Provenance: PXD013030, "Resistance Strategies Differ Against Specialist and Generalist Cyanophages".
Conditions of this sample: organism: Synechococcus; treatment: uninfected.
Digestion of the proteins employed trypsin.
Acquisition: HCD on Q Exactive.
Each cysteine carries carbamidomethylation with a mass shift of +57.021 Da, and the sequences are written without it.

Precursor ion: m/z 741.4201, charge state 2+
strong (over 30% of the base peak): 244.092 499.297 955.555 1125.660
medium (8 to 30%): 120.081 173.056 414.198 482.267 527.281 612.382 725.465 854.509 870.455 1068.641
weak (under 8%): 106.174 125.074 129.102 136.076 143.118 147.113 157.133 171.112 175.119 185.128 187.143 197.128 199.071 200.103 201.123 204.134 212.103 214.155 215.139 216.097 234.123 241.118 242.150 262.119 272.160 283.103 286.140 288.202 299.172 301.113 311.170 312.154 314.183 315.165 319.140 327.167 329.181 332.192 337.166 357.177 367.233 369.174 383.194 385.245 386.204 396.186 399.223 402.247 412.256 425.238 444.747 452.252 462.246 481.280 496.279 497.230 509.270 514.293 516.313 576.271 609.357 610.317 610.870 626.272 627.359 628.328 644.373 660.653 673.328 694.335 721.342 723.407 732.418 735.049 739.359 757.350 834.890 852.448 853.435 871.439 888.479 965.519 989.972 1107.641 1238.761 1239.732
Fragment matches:
175.119  y1+
288.202  y2+
402.247  y4+
499.297  y5+
612.382  y6+
725.465  y7+
854.509  y8+
955.555  y9+
1068.641  y10+
1125.660  y11+
173.056  b2+
244.092  b3+
357.177  b4+
414.198  b5+
527.281  b6+
628.328  b7+
870.455  b9+
482.267  y5-NH3+
1107.641  y11-H2O+
610.870  y12-H2O++
396.186  b5-H2O+
509.270  b6-H2O+
610.317  b7-H2O+
739.359  b8-H2O+
852.448  b9-H2O+
216.097  a3+
329.181  a4+
386.204  a5+
732.418  precursor-H2O++
143.118  internal LG-CO
157.133  internal AL-CO
171.112  internal LG
185.128  internal AL
187.143  internal LT-CO
197.128  internal LT-H2O
212.103  internal PGG
215.139  internal LT
242.150  internal GAL
272.160  internal GLT
299.172  internal GALG
385.245  internal LGLT
Best candidate: DGALGLTELIPGGLR
Assignment confidence: near certain
Mass error: +0.5 ppm | Share of listed intensity explained: 75% | Bonds covered: 12 of 14 | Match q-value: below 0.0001 | Observed mass: 1480.826 Da